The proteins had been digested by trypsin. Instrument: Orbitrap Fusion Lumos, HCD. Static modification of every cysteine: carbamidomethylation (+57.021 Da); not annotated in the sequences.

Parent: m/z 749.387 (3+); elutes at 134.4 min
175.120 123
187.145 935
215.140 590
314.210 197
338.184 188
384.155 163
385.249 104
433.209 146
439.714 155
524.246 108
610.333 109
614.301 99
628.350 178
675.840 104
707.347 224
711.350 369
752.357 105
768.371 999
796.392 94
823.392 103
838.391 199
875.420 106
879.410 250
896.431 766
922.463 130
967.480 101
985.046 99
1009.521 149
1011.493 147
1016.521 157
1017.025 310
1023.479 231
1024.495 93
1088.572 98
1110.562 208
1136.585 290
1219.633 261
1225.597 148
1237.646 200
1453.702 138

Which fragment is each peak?
175.120 y1 +R, 338.184 y2 +Y, 614.301 y4 +FE, 711.350 y5 +P, 768.371 y6 +G, 896.431 y7 +Q, 1009.521 y8 +I, 1110.562 y9 +T, 1225.597 y10 +D, 1453.702 y12 +DL, 1016.521 y18^2+, 215.140 b2 +TL, 314.210 b3 +V, 385.249 b4 +A, 1136.585 b11, 1237.646 b12 +T, 879.410 y7-NH3, 439.714 y7-H2O^2+, 922.463 y16-H2O^2+, 1219.633 b12-H2O, 187.145 a2, 1017.025 y18^2+ iso1

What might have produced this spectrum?
1. TLVAIGTHDLDTIQGPFEYR - 99%

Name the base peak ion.
That's y6 at m/z 768.371, in other words the last 6 residues (GPFEYR), charge 1+.

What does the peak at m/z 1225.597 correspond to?
The signal at m/z 1225.597 corresponds to y10, namely the last 10 residues (DTIQGPFEYR), charge 1+.

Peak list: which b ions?
b2, b3, b4, b11 and b12.

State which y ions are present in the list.
y1, y2, y4, y5, y6, y7, y8, y9, y10, y12 and y18.